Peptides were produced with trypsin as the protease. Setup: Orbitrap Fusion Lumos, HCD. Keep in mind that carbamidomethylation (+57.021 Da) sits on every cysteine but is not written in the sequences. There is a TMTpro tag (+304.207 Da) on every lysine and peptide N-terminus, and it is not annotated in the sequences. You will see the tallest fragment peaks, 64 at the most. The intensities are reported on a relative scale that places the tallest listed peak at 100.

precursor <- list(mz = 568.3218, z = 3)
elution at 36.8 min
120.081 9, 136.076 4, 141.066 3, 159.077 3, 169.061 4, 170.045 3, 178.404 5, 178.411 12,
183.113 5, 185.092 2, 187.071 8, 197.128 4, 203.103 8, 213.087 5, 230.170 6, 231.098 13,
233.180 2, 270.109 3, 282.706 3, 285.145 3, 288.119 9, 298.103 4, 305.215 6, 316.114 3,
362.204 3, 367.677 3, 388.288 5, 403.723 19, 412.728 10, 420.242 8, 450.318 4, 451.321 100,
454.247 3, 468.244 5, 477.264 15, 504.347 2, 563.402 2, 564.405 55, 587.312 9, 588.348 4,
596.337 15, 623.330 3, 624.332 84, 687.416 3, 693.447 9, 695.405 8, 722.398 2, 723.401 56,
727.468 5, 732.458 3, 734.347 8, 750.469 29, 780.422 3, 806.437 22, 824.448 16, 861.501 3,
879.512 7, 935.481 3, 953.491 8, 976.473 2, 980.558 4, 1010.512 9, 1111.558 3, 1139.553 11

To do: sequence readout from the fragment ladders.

Precursor (3+) at m/z 568.3218: neutral mass 1701.944 Da.

y ions in order from the C-terminus, measured from water plus a proton (19.018):
y1 451.321: +432.303 = K(+304.21)
y2 564.405: +113.084 = L/I
y3 693.447: +129.042 = E
y4 750.469: +57.022 = G
y5 879.512: +129.043 = E
y6 980.558: +101.046 = T
Last y -> MH+ (whole peptide): 722.39 = residues not identified by this step

b series | from N-terminus | start H+ (1.007):
b1 420.242: +419.235 = D with the terminal +304.21
b2 477.264: +57.022 = G
b3 624.332: +147.068 = F
b4 723.401: +99.069 = V
b5 824.448: +101.047 = T
b6 953.491: +129.043 = E
b7 1010.512: +57.021 = G
b8 1139.553: +129.041 = E
Difference between MH+ less water and the last b ion: 545.39 = a gap that fits K(+304.21) + L/I (order open)

matched_peptide = DGFVTEGELK; calculated_mass = 1701.943 Da. The masses do not tell L from I, so that choice is not read from the ladders.

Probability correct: 99%
Fragment assignments:
y1 451.321
y2 564.405
y2²⁺ 282.706
y3 693.447
y4 750.469
y5 879.512
y6 980.558
b1 420.242
b2 477.264
b3 624.332
b4 723.401
b5 824.448
b6 953.491
b7 1010.512
b8 1139.553
y4-H2O 732.458
y5-H2O 861.501
b5-H2O 806.437
b6-H2O 935.481
a3 596.337
a4 695.405
a8 1111.558
int(EG-CO) 159.077
int(EG-H2O) 169.061
int(EG) 187.071
int(TE-CO) 203.103
int(TE-H2O) 213.087
int(TE) 231.098
int(TEG-H2O) 270.109
int(TEG) 288.119
int(EGE-H2O) 298.103
int(EGE) 316.114
F immonium 120.081
whole tag 305.215